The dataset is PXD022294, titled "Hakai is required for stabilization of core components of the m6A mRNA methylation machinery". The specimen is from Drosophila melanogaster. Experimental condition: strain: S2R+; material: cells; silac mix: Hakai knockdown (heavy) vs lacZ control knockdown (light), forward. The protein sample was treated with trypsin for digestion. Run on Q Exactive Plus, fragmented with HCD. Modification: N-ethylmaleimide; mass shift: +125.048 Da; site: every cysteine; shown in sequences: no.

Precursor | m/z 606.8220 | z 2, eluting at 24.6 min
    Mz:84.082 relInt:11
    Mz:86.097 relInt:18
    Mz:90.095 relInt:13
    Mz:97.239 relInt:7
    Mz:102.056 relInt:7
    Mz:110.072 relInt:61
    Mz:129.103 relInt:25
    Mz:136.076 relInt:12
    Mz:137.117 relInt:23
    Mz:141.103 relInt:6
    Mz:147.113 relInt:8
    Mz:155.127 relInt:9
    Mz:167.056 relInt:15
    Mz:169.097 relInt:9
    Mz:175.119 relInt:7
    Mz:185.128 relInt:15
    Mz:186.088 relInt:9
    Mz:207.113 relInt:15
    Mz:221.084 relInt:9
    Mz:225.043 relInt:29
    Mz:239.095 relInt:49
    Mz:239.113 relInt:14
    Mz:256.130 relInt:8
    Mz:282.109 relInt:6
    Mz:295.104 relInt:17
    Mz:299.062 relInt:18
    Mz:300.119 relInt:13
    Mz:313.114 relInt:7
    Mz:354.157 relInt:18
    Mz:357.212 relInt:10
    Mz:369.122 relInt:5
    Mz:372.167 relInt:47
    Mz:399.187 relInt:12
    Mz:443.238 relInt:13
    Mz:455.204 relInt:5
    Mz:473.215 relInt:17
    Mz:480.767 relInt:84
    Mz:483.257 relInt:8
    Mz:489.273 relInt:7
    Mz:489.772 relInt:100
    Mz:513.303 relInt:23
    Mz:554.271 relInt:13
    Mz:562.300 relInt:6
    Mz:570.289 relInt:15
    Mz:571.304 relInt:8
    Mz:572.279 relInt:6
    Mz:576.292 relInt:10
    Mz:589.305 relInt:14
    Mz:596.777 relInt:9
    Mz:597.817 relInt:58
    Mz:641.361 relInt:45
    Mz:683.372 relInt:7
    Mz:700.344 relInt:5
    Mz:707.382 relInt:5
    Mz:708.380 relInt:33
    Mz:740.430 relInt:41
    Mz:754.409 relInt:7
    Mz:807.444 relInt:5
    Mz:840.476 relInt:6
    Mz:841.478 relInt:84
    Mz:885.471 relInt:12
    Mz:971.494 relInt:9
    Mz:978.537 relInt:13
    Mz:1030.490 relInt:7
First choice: AYHTVQGVTAR[Label:13C(6)15N(4)], 99%
Mods: a heavy SILAC label on R11
Formula: C46[13C]6H83N13[15N]4O16
Error: +0.7 ppm
Cleavages seen: 8 of 10
Protein match: Ceramide transfer protein (cert, Q9Y128)
Protein's organism: Drosophila melanogaster
Order taken from the database: G7-V8, T9-A10
Interpreted peaks: y1 +R[Label:13C(6)15N(4)] = 185.128, y3 +TA = 357.212, y5 +GV = 513.303, y6 +Q = 641.361, y7 +V = 740.430, y8 +T = 841.478, y9 +H = 978.537, y9++ = 489.772, y10++ +Y = 571.304, b3 +AYH = 372.167, b4 +T = 473.215, b5 +V = 572.279, b6 +Q = 700.344, y9-H2O++ = 480.767, y10-H2O++ = 562.300, b3-H2O = 354.157, b4-H2O = 455.204, b5-H2O = 554.271, a2 = 207.113, precursor-H2O++ = 597.817, int(QG) = 186.088, int(HT) = 239.113, immonium H = 110.072, immonium Y = 136.076